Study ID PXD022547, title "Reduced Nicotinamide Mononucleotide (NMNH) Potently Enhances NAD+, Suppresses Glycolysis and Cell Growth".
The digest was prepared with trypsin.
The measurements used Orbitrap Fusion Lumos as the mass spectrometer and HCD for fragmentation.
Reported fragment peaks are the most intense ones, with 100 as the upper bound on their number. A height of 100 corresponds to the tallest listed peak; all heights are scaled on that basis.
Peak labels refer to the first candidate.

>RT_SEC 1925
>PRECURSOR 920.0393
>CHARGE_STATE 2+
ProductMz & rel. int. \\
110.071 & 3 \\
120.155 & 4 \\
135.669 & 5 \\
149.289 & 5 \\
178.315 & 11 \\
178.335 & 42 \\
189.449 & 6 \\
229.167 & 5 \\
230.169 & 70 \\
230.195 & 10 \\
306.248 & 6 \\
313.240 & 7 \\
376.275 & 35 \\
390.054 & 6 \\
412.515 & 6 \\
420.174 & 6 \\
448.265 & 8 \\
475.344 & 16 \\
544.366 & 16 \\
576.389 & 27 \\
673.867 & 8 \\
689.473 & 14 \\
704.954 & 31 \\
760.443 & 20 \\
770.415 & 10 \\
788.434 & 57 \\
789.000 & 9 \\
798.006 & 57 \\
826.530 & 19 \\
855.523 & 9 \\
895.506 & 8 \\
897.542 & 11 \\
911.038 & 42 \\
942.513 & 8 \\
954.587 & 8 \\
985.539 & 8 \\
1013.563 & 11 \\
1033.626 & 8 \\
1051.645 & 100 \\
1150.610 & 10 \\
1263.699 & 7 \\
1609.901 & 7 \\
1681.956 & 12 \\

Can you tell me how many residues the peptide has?
Number of residues: 13.

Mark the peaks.
y1: 376.275
y2: 475.344
y3: 576.389
y4: 689.473
y5: 826.530
y7: 954.587
y8: 1051.645
y9++: 704.954
y11++: 798.006
y12++: 855.523
b5: 788.434
b7: 942.513
b8: 1013.563
b9: 1150.610
b10: 1263.699
y8-H2O: 1033.626
y11-H2O++: 789.000
b5-H2O: 770.415
b11-H2O++: 673.867
a5: 760.443
precursor-H2O++: 911.038
internal SVK(tmt): 544.366
imm H: 110.071
cleaved tag: 230.169

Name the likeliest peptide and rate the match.
EDSVK(tmt)PGAHLTVK(tmt) (prob. 0.99)

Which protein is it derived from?
Heterogeneous nuclear ribonucleoprotein A3 (HNRNPA3, P51991), residues 114 to 126.

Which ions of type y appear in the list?
y1, y2, y3, y4, y5, y7, y8, y9, y11 and y12.